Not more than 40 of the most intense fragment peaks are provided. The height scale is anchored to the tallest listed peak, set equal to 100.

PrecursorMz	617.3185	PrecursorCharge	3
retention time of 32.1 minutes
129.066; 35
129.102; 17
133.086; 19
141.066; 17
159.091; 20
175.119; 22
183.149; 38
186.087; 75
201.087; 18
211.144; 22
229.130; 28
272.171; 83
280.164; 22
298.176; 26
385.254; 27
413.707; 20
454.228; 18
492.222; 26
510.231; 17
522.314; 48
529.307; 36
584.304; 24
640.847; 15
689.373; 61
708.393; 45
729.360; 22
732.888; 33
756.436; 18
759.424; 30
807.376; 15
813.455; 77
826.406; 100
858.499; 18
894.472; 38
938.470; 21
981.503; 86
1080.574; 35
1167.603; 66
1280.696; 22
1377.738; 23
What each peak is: {"175.12": "y1 +R", "272.17": "y2 +P", "385.25": "y3 +I", "522.31": "y4 +H", "708.39": "y5 +W", "894.47": "y6 +W", "981.50": "y7 +S", "1080.57": "y8 +V", "1167.60": "y9 +S", "584.30": "y9++", "1280.70": "y10 +L", "640.85": "y10++", "1377.74": "y11 +P", "689.37": "y11++", "732.89": "y12++ +S", "129.07": "b2 +AG", "186.09": "b3 +G", "183.15": "int PL-CO", "201.09": "int AE", "211.14": "int PL", "280.16": "int SPL-H2O", "298.18": "int SPL", "159.09": "immonium W"}
Sequence: AGGAESPLSVSWWHIPR (firm)
Chemical formula: C85H124N24O23
Calculated mass: 1848.9271 Da
Error: +3.5 ppm
Bonds covered: 14 of 16
Species: Homo sapiens
Measured neutral mass: 1848.934 Da

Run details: The analysed material came from Homo sapiens. Conditions of this sample: material: extracellular vesicles from monocyte-derived macrophages. The enzyme used for digestion was trypsin. For these spectra the fragmentation method was HCD.